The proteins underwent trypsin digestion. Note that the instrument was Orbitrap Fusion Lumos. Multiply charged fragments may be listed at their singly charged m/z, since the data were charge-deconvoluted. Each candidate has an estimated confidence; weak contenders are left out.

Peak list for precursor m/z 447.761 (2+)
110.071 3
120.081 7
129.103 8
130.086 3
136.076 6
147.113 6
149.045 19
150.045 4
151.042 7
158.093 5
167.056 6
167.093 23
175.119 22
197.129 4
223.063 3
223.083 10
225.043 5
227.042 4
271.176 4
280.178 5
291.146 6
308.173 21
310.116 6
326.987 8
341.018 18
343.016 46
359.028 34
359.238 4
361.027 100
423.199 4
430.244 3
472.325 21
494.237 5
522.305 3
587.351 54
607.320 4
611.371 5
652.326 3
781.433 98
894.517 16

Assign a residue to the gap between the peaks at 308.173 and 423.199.
The gap equals 115.026 and corresponds to aspartate (D), which has a residue mass of 115.027.

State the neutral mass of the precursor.
893.507 Da, where the mass equals 2 times (m/z − 1.00728).

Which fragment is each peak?
110.071 -> imm H, 158.093 -> y1-NH3, 175.119 -> y1, 271.176 -> y2-NH3, 280.178 -> a2, 308.173 -> b2, 310.116 -> internal H(cam)D, 359.238 -> y3, 423.199 -> b3, 472.325 -> y4, 494.237 -> internal H(cam)DLA, 587.351 -> y5, 607.320 -> b5, 781.433 -> y6, 894.517 -> parent

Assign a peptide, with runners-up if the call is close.
IH(cam)DLALR, probability 90%

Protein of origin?
Putative RNA-binding protein Luc7-like 1 (LUC7L, Q9NQ29, Homo sapiens), residues 62 to 68; it is shared, with other genes numbering 1.

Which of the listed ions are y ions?
y1, y3, y4, y5 and y6.